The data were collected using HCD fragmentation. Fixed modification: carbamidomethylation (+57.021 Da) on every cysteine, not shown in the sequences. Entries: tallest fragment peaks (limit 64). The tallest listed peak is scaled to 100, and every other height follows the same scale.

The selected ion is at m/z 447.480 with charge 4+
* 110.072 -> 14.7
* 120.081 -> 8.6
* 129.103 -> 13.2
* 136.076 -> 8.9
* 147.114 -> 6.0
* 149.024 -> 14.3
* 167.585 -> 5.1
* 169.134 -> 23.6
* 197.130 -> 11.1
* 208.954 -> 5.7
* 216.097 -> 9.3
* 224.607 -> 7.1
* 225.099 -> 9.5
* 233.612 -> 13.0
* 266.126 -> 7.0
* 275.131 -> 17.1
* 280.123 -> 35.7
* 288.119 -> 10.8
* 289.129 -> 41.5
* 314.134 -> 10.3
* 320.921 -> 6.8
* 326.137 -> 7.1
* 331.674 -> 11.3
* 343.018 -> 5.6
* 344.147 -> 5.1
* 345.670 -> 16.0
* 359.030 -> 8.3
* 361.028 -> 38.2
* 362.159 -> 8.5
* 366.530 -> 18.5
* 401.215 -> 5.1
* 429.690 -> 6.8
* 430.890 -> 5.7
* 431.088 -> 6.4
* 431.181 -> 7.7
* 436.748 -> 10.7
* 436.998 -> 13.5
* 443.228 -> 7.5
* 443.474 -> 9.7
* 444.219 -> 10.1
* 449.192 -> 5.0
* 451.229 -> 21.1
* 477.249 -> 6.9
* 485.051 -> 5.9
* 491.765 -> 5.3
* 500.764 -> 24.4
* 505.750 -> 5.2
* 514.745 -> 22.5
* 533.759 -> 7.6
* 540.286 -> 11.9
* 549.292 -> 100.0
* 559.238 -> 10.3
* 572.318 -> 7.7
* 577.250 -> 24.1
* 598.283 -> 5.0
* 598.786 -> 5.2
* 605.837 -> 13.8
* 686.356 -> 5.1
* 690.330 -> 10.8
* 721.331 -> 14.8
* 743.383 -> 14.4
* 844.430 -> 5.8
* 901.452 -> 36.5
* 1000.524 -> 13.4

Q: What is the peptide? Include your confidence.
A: HSHSQLPVGTGNKRPGD
Reliability: 0.99

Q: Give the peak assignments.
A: immonium H at 110.072, internal PV-CO at 169.134, internal PV at 197.130, internal SQ at 216.097, b2 at 225.099, b5-H2O^2+ at 280.123, y3 at 288.119, b5^2+ at 289.129, b3-H2O at 344.147, b6^2+ at 345.670, b3 at 362.159, y11^3+ at 366.530, internal TGNK at 401.215, b4-H2O at 431.181, prec-NH3^4+ at 443.228, y4 at 444.219, b4 at 449.192, y9^2+ at 451.229, y10^2+ at 500.764, y11-H2O^2+ at 540.286, y11^2+ at 549.292, b5-H2O at 559.238, y5 at 572.318, b5 at 577.250, y12^2+ at 605.837, y6 at 686.356, b6 at 690.330, y7 at 743.383, y8 at 844.430, y9 at 901.452, y10 at 1000.524

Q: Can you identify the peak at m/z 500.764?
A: Identity of m/z 500.764: y10^2+ - the last 10 residues (VGTGNKRPGD), charge 2+.

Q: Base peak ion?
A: m/z 549.292 = y11^2+; the last 11 residues (PVGTGNKRPGD), charge 2+.

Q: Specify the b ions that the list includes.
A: b2, b3, b4, b5 and b6.